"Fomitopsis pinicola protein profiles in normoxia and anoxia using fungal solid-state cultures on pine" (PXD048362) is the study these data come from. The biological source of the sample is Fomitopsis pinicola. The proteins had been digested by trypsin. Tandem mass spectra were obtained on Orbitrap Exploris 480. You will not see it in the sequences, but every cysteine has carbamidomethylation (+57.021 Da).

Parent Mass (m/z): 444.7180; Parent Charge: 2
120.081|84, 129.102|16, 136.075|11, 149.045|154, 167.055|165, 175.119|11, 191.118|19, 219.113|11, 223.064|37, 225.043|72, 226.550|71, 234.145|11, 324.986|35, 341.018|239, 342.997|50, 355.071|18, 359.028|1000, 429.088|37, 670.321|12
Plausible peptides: {"FAMYAASK": "90%"}
Modified residues: none
Molecular formula: C41H61N9O11S
Explained intensity: 8%
Bonds covered: 2 of 7
Protein match: NAD-binding protein (FOMPIDRAFT_46859, S8DXV1)
Assigned peaks: immonium F 120.081, y1-H2O+ 129.102, immonium Y 136.075, a2+ 191.118, b2+ 219.113, y2+ 234.145, y6+ 670.321